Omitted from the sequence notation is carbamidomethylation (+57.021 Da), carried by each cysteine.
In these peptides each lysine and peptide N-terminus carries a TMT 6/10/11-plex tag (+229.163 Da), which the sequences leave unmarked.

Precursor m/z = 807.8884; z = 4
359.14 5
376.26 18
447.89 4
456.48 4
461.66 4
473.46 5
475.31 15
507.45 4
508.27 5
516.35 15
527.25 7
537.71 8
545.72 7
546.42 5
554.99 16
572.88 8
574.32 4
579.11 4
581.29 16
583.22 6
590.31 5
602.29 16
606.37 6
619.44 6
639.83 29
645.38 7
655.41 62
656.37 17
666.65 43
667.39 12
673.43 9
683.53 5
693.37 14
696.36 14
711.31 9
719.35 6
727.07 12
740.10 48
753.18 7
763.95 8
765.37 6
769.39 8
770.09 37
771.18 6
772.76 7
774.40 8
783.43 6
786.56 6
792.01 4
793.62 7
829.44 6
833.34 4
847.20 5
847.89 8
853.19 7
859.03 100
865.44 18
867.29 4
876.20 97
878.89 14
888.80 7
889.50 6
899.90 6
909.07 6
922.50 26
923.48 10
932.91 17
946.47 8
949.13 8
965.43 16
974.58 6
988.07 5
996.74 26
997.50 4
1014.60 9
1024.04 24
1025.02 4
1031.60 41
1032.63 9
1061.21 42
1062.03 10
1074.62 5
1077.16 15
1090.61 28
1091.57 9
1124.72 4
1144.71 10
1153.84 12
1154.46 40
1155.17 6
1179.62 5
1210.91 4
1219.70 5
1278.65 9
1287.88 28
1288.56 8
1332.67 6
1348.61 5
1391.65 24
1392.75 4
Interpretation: EPAQPGLWEQLGQLYESEHDSEEATR (98%)
Modifications: only the fixed ones
Error: +1.1 ppm
From protein: Lysine-specific demethylase 6B (KDM6B, O15054)
Taxon: Homo sapiens
Stretches of unproven order: P2-A3, P5-L7, G12-Q13, Y15-R26
Fragment assignments: b1 at 359.14, b3 at 527.25, b8++ at 554.99, b4 at 655.41, b4 isotope at 656.37, y12++ at 727.07, b11++ at 740.10, y19+++ at 770.09, y13++ at 783.43, y22+++ at 859.03, y15++ at 876.20, b7 at 922.50, b7 isotope at 923.48, y16++ at 932.91, y17++ at 996.74, y18++ at 1061.21, b8-H2O at 1090.61, b8-H2O isotope at 1091.57, y19++ at 1154.46, b9-H2O at 1219.70, y22-H2O++ at 1278.65, y22++ at 1287.88

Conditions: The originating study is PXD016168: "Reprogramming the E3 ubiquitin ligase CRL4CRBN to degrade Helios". The biological material was derived from Homo sapiens. Sample conditions: run type: fraction series; strain: Jurkat; material: cells; health: T-cell acute lymphoblastic leukemia cell line; time: 4 hours; tmt channels: vehicle (DMSO) x3, ALV1 1 µM, ALV2 1 µM; fraction: 5. Cleaved with trypsin. The peptide ions were fragmented by CID; the mass spectrometer was Orbitrap Fusion Lumos. Fragment m/z values are accurate only to about 0.5.